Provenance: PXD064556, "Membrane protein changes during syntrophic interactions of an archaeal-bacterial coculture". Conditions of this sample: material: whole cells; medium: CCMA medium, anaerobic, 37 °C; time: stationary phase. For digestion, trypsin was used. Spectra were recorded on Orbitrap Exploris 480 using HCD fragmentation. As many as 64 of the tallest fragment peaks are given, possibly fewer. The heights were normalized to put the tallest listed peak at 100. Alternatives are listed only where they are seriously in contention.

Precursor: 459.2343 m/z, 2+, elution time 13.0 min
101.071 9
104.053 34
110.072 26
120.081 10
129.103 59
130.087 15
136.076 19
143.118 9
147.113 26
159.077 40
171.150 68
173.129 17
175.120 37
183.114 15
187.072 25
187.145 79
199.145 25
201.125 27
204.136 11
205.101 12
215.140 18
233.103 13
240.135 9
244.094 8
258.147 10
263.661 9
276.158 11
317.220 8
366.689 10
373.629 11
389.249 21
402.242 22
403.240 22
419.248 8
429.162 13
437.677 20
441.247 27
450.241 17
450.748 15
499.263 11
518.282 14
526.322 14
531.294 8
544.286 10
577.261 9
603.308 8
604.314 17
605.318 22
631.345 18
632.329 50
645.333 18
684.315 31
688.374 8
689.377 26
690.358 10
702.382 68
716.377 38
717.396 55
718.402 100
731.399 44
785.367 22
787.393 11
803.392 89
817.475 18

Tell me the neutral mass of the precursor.
(m/z − 1.00728) × 2 = 916.454 Da.

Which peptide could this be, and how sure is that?
  DAVNEIEK: 99%

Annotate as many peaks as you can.
y_1-H2O+ at 129.103, y_1-NH3+ at 130.087, y_1+ at 147.113, a_2+ at 159.077, b_2+ at 187.072, a_3+ at 258.147, y_2+ at 276.158, y_3+ at 389.249, y_4+ at 518.282, y_5+ at 632.329, y_6+ at 731.399

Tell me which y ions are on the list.
y1, y2, y3, y4, y5 and y6.